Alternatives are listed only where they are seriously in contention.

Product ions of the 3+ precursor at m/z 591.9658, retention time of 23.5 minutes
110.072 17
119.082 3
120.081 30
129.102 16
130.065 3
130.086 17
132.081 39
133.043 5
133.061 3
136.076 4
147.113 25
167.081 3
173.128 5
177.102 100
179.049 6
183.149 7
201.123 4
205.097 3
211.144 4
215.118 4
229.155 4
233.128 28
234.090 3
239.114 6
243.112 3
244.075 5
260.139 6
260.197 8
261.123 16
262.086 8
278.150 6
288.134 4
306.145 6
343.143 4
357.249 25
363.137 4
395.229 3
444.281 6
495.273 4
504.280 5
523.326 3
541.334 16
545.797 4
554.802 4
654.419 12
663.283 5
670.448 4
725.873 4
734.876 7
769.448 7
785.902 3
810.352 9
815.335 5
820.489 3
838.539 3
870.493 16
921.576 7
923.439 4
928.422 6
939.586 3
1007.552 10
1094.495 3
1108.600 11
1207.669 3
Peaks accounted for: 110.072 = imm H, 120.081 = imm F, 129.102 = y1-H2O, 130.086 = y1-NH3, 133.043 = imm C(cam), 147.113 = y1, 173.128 = TV-CO internal, 177.102 = a1, 183.149 = LP-CO internal, 201.123 = TV internal, 205.097 = b1, 211.144 = LP internal, 234.090 = TC(cam)-CO internal, 239.114 = TH internal, 244.075 = TC(cam)-H2O internal, 260.197 = y2, 262.086 = TC(cam) internal, 278.150 = a2, 288.134 = b2-H2O, 306.145 = b2, 357.249 = y3, 395.229 = LPSP internal, 444.281 = y4, 495.273 = y9-H2O++, 504.280 = y9++, 523.326 = y5-H2O, 541.334 = y5, 545.797 = y10-H2O++, 554.802 = y10++, 654.419 = y6, 725.873 = y13-H2O++, 734.876 = y13++, 769.448 = y7, 870.493 = y8, 1007.552 = y9, 1108.600 = y10, 1207.669 = y11
Sequences that fit:
#1 (cam)-FTC(cam)TVTHTDLPSPLK, 0.85
#2 none of these, 0.15
Chemical formula: C78H124N20O25S
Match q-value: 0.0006
Measured neutral mass: 1772.876 Da

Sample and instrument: Species sampled: Homo sapiens. The sample: material: sputum. Digestion was done with trypsin. Instrument = Q Exactive HF.